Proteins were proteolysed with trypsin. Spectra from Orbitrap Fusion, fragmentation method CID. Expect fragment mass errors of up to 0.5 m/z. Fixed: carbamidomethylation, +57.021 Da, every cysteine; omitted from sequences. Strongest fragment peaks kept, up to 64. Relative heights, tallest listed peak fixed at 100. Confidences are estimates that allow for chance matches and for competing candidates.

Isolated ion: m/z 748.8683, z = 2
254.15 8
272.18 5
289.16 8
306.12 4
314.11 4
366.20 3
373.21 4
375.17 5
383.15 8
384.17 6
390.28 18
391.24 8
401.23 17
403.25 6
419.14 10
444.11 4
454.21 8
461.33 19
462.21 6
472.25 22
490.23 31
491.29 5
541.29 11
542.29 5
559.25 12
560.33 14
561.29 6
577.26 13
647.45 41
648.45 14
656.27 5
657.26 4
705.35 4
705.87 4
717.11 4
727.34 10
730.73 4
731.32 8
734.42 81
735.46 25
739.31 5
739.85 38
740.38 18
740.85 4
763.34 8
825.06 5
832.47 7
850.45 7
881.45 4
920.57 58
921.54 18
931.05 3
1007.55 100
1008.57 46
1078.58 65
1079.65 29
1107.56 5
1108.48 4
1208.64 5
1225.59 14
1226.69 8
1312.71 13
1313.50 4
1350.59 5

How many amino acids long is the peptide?
It has 15 residues.

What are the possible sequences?
SPSFASWSSVATAAK (0.99)

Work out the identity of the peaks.
254.15 -> b3-H2O, 289.16 -> y3, 373.21 -> y4-NH3, 390.28 -> y4, 401.23 -> b4-H2O, 419.14 -> b4, 461.33 -> y5, 472.25 -> b5-H2O, 490.23 -> b5, 491.29 -> b5 isotope, 559.25 -> b6-H2O, 560.33 -> y6, 561.29 -> y6 isotope, 577.26 -> b6, 647.45 -> y7, 648.45 -> y7 isotope, 705.35 -> y14 2+, 734.42 -> y8, 735.46 -> y8 isotope, 739.85 -> prec-H2O 2+, 763.34 -> b7, 832.47 -> b8-H2O, 850.45 -> b8, 920.57 -> y9, 921.54 -> y9 isotope, 1007.55 -> y10, 1008.57 -> y10 isotope, 1078.58 -> y11, 1079.65 -> y11 isotope, 1107.56 -> b11, 1108.48 -> b11 isotope, 1225.59 -> y12, 1226.69 -> y12 isotope, 1312.71 -> y13, 1350.59 -> b14

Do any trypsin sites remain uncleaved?
Count: 0.